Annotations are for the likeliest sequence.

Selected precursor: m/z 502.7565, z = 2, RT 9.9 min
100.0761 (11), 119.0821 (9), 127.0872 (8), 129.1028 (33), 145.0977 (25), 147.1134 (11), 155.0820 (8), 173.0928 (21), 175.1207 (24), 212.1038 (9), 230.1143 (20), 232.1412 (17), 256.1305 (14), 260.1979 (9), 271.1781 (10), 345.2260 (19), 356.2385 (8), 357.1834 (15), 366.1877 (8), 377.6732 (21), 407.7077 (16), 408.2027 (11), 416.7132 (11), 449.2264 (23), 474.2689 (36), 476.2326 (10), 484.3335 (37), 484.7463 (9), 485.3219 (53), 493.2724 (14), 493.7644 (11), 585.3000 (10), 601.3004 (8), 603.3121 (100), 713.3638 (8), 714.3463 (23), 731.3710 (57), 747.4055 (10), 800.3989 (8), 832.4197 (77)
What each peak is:
175.1207  y1
232.1412  y2
345.2260  y3
474.2689  y4
603.3121  y5
731.3710  y6
366.1877  y6(2+)
832.4197  y7
416.7132  y7(2+)
173.0928  b2
585.3000  y5-H2O
713.3638  y6-H2O
714.3463  y6-NH3
357.1834  y6-H2O(2+)
407.7077  y7-H2O(2+)
408.2027  y7-NH3(2+)
155.0820  b2-H2O
256.1305  b3-H2O
145.0977  a2
212.1038  int. TQ-H2O
230.1143  int. TQ
Hits: {"ATTQEELGR": 0.99}
Mods: none; Chemical formula: C40H69N13O17; Calculated monoisotopic mass: 1003.4934 Da; Cleavages seen: 7 of 8; Protein match: DNA-binding protein (DVU_1745, Q72B91); Protein positions: 30-38; Precursor neutral mass: 1003.498 Da

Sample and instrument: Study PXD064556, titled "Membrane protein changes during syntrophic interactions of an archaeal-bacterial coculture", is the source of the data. The study covers Nitratidesulfovibrio vulgaris str. Hildenborough and Methanococcus maripaludis S2. Conditions of this sample: material: whole cells; medium: CCMA medium, anaerobic, 37 °C; time: stationary phase. Proteolysis: trypsin. These are HCD spectra acquired on Orbitrap Exploris 480.